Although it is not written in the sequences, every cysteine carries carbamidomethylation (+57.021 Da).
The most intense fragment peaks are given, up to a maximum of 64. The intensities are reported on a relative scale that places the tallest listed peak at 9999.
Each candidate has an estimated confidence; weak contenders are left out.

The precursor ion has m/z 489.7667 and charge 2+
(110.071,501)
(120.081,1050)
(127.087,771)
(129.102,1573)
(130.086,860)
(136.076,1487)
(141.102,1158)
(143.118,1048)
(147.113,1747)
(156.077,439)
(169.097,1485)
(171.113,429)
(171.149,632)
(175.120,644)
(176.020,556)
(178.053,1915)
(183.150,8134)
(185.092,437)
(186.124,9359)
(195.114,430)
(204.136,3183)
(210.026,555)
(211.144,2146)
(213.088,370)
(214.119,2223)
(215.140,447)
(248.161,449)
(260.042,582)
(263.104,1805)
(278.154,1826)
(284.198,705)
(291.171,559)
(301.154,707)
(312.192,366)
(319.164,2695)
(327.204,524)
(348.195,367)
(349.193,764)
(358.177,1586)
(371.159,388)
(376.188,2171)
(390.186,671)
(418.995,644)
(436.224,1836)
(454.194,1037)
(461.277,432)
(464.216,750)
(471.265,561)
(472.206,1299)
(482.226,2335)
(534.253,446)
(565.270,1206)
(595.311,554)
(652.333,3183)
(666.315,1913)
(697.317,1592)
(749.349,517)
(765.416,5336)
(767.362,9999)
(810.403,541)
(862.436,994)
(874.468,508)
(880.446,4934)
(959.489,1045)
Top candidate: NVLGIYDGK - 99%
Modified residues: none
Formula: C44H71N11O14
Mass error: +0.7 ppm
Intensity explained: 37%
Cleavages seen: 7 of 8
Protein's organism: Mus musculus
Measured neutral mass: 977.519 Da
Ions assigned: 147.113 -> y1, 204.136 -> y2, 319.164 -> y3, 482.226 -> y4, 595.311 -> y5, 652.333 -> y6, 765.416 -> y7, 214.119 -> b2, 327.204 -> b3, 129.102 -> y1-H2O, 130.086 -> y1-NH3, 301.154 -> y3-H2O, 464.216 -> y4-H2O, 186.124 -> a2, 284.198 -> int(LGI), 136.076 -> immonium Y

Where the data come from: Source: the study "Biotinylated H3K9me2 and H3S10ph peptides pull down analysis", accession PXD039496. The sample derives from Mus musculus. The sample: strain: EGFP-SSC cell line; material: spermatogonial stem cell lysate; treatment: H3K9me2 peptide bait; time: 48 h differentiation co-culture; extract: biotin-streptavidin peptide pull-down, on-bead digest. enzyme=trypsin. Instrument for these spectra: Orbitrap Fusion Lumos. The software merged each recognised isotope cluster into one peak at charge 1.